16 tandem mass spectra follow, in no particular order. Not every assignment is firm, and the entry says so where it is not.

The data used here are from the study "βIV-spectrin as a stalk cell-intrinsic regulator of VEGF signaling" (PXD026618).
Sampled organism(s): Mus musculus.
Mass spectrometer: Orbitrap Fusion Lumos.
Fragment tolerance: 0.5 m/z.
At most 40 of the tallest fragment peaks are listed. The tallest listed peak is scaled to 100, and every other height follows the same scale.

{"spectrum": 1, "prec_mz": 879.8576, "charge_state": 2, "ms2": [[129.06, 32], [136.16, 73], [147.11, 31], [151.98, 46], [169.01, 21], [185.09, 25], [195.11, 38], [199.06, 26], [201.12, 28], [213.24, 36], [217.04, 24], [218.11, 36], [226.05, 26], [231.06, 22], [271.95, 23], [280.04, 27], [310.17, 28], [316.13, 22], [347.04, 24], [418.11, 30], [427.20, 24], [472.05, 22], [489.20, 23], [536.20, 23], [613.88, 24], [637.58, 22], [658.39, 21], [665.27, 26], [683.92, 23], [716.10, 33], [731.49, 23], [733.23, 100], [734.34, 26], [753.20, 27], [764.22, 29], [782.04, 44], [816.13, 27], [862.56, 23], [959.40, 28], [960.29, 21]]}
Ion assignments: 129.06: y1-H2O, 147.11: y1, 201.12: y2-NH3, 218.11: y2, 231.06: b2, 347.04: y3, 418.11: y4, 472.05: b5-H2O, 489.20: y5, 658.39: y13-H3PO4²⁺, 716.10: y14-H3PO4²⁺, 733.23: y7, 734.34: y7 isotope, 782.04: b7-H2O, 862.56: y8, 959.40: y9, 960.29: y9 isotope
Peptide call: ETDGSET(ph)PEPFAAEAK 0.50 or ETDGS(ph)ETPEPFAAEAK 0.50
Source protein: Staphylococcal nuclease domain-containing protein 1 (Snd1, Q78PY7)
Protein positions: 234-249

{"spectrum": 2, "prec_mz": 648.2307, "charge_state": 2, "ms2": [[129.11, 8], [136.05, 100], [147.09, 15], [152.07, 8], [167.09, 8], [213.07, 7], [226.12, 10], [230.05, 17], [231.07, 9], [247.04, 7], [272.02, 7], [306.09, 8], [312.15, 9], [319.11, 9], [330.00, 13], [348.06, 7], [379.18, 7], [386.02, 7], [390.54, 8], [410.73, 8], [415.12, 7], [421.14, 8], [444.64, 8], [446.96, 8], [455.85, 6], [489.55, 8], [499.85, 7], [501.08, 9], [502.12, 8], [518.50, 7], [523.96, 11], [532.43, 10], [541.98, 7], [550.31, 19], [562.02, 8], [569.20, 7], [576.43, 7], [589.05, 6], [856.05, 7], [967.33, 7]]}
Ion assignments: no assignments
Peptide call: none found

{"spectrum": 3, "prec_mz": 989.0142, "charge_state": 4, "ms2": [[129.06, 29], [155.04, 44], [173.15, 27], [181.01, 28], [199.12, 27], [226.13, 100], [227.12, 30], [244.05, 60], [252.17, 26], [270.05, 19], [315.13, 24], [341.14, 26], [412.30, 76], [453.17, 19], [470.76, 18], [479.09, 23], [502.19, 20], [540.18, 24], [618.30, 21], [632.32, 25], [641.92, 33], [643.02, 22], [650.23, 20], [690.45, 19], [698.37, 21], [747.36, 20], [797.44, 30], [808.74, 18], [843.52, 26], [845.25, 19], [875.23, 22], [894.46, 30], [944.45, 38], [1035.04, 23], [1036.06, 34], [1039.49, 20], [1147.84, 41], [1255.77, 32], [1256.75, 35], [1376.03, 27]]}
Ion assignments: no assignments
Peptide call: none found

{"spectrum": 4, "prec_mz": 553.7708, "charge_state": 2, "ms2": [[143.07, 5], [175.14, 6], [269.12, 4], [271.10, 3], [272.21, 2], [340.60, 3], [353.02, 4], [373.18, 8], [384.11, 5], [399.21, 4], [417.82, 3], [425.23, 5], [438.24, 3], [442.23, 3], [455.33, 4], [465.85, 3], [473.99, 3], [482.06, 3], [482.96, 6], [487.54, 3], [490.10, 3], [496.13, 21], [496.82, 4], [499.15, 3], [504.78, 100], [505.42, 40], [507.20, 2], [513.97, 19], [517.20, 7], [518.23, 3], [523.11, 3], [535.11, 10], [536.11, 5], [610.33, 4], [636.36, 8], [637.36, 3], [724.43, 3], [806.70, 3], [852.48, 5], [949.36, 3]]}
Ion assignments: 175.14: y1, 269.12: b2-NH3, 373.18: y3, 399.21: b3, 417.82: b8-H3PO4²⁺, 442.23: y4-H3PO4, 496.13: b4, 504.78: p-H3PO4²⁺, 523.11: y4-NH3, 610.33: y6-H3PO4, 636.36: b6-H3PO4, 637.36: b6-H3PO4 isotope, 852.48: y8-H3PO4
Peptide call: REIPAS(ph)PTR 0.90 or REIPASPT(ph)R 0.10
Elemental formula: C43H76N15O17P
Share of listed intensity explained: 53%
Source protein: Maternal embryonic leucine zipper kinase (Melk, Q61846)
Protein positions: 447-455

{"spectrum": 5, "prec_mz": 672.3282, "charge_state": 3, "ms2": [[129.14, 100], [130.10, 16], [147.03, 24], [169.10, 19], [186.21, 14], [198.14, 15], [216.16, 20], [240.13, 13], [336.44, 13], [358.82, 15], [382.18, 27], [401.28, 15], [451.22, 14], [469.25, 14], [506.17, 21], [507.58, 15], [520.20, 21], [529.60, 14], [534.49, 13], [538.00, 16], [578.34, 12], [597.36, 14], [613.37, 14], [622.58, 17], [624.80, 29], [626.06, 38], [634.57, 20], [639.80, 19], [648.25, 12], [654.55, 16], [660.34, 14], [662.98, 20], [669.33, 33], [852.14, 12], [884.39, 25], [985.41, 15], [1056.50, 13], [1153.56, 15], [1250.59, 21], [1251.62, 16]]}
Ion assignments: no assignments
Peptide call: unidentified

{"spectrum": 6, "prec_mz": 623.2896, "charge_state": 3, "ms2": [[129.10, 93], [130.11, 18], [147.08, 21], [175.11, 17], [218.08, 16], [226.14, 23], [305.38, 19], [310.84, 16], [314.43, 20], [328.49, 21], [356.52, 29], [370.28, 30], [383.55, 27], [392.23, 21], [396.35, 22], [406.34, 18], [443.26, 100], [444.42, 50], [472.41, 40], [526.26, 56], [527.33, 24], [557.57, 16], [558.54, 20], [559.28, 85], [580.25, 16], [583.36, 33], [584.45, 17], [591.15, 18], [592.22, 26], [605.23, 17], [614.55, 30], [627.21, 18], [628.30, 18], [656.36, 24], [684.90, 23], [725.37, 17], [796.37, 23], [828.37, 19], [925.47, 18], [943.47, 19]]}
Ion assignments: 129.10: a1 or y1-H2O, 147.08: y1, 218.08: y2, 314.43: y6-H3PO4²⁺, 443.26: y4, 472.41: b8²⁺, 526.26: y5-H3PO4, 656.36: b5, 725.37: y6, 796.37: y7, 828.37: b7, 925.47: y8 or b8-H2O, 943.47: b8
Peptide call: RKQNETADEATT(ph)PQAK 0.85 or RKQNETADEAT(ph)TPQAK 0.10
Elemental formula: C72H123N24O32P
Share of listed intensity explained: 41%
Source protein: Nucleolar and coiled-body phosphoprotein 1 (Nolc1, E9Q5C9)
Protein positions: 589-604

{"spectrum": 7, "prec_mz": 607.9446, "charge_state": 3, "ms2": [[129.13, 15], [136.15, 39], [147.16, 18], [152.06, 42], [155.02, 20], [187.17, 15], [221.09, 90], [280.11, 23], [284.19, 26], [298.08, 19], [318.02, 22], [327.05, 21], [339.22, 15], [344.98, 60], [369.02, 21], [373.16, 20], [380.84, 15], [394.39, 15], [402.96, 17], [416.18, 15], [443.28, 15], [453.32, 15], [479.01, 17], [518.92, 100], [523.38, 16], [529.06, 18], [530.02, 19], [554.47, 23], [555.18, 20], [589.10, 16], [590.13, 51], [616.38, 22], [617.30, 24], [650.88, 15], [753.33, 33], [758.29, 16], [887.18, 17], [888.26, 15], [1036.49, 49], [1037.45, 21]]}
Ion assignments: no assignments
Peptide call: unknown

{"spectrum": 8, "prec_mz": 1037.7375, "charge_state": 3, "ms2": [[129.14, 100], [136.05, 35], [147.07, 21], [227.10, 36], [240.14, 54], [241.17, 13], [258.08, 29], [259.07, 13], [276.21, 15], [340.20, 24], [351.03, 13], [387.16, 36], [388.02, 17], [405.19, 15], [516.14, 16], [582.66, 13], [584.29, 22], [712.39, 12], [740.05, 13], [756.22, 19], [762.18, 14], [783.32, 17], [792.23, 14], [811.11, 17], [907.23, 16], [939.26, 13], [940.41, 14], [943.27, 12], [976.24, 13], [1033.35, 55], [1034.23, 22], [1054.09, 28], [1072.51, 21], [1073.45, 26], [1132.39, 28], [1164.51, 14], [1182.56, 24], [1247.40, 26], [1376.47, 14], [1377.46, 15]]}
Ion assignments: 129.14: y1-H2O, 147.07: y1, 240.14: b2-H2O, 258.08: b2, 276.21: y2, 387.16: b3, 405.19: y3, 516.14: b4, 756.22: b6-NH3, 792.23: y6, 907.23: y7 or y15²⁺, 940.41: b7, 976.24: y8-H3PO4, 1033.35: y9-H3PO4, 1034.23: y9-H3PO4 isotope, 1054.09: b18-H3PO4²⁺, 1132.39: y10-H3PO4, 1247.40: y11-H3PO4, 1376.47: y12-H3PO4, 1377.46: b11-H2O
Peptide call: EKEEKES(ph)DDKPEIEDVGS(ph)DEEEEEK 0.99
Elemental formula: C119H189N29O64P2
Share of listed intensity explained: 60%
Source protein: Heat shock protein HSP 90-alpha (Hsp90aa1, P07901)
Protein positions: 246-270

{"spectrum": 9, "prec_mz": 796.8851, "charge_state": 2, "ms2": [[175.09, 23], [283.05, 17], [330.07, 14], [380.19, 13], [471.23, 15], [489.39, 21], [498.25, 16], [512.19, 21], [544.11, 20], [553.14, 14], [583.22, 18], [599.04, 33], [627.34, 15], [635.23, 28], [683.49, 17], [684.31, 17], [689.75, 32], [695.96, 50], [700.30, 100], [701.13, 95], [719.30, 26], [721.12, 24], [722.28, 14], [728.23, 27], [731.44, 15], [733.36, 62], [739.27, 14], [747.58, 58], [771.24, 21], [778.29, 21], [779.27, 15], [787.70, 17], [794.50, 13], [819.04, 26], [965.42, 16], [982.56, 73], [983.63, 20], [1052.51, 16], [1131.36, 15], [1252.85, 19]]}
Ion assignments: no assignments
Peptide call: unidentified

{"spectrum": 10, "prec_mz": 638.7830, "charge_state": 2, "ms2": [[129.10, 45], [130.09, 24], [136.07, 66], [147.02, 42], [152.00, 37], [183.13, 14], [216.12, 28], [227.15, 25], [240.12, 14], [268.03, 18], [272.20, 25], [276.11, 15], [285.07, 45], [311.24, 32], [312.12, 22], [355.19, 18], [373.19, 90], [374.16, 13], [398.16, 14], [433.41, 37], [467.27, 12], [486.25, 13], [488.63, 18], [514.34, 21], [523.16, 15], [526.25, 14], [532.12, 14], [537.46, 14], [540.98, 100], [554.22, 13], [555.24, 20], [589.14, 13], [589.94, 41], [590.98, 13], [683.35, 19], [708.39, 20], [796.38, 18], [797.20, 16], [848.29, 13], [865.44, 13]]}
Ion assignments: 129.10: y1-H2O, 147.02: y1, 216.12: b2, 276.11: y2, 285.07: b3-H3PO4, 355.19: a3 or y3-H2O, 373.19: y3, 374.16: y3 isotope, 398.16: b4-H3PO4, 486.25: y4, 526.25: b5-H3PO4, 555.24: y5-H3PO4, 589.94: p-H3PO4²⁺, 683.35: y6-H3PO4, 796.38: y7-H3PO4
Peptide call: SQS(ph)LKS(ph)IPEK 0.90 or S(ph)QSLKS(ph)IPEK 0.05
Elemental formula: C48H87N13O23P2
Share of listed intensity explained: 42%
Source protein: Volume-regulated anion channel subunit LRRC8C (Lrrc8c, Q8R502)
Protein positions: 210-219

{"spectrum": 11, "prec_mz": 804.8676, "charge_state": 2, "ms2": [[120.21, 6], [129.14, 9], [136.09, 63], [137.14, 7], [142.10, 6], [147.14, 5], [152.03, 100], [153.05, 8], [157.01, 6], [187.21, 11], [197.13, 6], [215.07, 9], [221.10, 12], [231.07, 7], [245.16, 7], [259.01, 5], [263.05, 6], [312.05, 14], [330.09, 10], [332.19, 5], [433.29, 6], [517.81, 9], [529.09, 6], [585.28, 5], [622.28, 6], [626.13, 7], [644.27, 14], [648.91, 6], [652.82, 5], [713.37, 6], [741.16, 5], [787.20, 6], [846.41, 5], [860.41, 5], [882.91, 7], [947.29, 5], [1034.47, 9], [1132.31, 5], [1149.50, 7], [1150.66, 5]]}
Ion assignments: 120.21: Imm-F, 129.14: y1-H2O, 147.14: y1, 187.21: a2, 197.13: b2-H2O, 215.07: b2, 332.19: y3, 433.29: y4, 517.81: y10-H3PO4²⁺, 644.27: y6, 648.91: y12-H3PO4²⁺, 713.37: y7-H3PO4, 860.41: y8-H3PO4, 1034.47: y10-H3PO4, 1132.31: y10, 1149.50: y11-H3PO4, 1150.66: y11-H3PO4 isotope
Peptide call: LTFDSSFS(ph)PNTGKK 0.95
Elemental formula: C68H106N17O26P
Share of listed intensity explained: 28%
Source protein: Non-selective voltage-gated ion channel VDAC1 (Vdac1, Q60932)
Protein positions: 110-123

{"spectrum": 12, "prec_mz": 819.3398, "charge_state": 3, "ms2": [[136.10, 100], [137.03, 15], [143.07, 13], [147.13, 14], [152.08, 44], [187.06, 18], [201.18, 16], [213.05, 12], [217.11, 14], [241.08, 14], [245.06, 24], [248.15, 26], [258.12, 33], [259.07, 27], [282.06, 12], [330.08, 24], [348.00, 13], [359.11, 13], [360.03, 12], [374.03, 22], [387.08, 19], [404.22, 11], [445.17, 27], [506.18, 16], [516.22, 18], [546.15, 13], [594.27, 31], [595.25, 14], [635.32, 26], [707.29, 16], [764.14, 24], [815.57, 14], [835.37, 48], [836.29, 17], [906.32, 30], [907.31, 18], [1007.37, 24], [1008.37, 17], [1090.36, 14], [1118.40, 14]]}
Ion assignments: no assignments
Peptide call: unassigned

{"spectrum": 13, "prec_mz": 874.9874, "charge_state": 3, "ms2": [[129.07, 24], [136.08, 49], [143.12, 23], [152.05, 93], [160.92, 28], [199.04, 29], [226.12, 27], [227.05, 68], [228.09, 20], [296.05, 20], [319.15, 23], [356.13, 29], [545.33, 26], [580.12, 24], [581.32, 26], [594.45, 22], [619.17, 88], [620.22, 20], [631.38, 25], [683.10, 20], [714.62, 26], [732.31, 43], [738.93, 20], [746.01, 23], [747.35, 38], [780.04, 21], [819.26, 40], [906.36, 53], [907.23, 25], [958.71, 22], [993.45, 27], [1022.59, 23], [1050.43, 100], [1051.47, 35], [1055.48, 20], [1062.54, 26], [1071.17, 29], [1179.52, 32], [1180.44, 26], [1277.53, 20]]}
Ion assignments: no assignments
Peptide call: unknown

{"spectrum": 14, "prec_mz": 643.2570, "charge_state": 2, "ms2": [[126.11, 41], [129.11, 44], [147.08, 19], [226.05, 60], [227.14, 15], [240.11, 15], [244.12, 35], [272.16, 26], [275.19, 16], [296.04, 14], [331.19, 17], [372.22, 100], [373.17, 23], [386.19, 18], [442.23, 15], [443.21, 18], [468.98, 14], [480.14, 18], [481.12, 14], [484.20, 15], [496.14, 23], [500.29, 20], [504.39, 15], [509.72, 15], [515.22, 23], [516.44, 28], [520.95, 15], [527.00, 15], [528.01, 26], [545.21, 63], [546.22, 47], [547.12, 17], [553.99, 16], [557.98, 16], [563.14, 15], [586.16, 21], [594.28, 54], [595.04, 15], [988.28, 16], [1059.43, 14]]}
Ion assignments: 272.16: y2, 386.19: y4, 443.21: b5-H3PO4, 500.29: y9²⁺, 515.22: y5, 594.28: p-H3PO4²⁺, 988.28: y10-H3PO4, 1059.43: y11-H3PO4
Peptide call: KASSS(ph)DDEGGPR 0.55 or KASS(ph)SDDEGGPR 0.20 or KAS(ph)SSDDEGGPR 0.20
Source protein: A-kinase anchor protein 12 (Akap12, Q9WTQ5)
Protein positions: 680-691

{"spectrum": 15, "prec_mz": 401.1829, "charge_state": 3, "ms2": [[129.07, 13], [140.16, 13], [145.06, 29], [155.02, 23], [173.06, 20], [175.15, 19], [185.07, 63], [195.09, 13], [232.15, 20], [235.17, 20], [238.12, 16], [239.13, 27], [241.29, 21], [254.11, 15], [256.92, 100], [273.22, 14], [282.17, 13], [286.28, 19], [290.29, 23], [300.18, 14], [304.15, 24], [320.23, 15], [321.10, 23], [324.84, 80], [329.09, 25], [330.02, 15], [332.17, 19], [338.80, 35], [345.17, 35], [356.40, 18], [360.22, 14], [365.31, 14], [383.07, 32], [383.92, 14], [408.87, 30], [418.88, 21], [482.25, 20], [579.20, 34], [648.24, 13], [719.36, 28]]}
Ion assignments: 145.06: a2, 155.02: b2-H2O, 173.06: b2, 175.15: y1, 232.15: y2, 290.29: y5²⁺, 324.84: y6-H3PO4²⁺, 345.17: y3, 360.22: y7-H3PO4²⁺, 482.25: y4, 579.20: y5, 719.36: y7-H3PO4
Peptide call: ATDPAS(ph)PHIGR 0.95
Elemental formula: C47H77N16O19P
Share of listed intensity explained: 34%
Source protein: Supervillin (Svil, Q8K4L3)
Protein positions: 45-55

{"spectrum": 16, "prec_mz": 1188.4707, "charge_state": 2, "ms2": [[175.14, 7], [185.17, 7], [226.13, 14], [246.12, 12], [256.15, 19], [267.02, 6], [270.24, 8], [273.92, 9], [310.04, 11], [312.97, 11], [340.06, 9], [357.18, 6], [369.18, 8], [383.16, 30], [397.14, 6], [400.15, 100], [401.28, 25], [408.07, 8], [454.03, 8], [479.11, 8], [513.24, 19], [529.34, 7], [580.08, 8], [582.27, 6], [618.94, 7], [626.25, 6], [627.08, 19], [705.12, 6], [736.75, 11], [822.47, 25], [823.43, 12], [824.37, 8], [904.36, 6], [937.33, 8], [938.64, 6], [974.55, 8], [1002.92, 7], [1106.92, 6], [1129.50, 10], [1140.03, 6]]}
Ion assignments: no assignments
Peptide call: not identified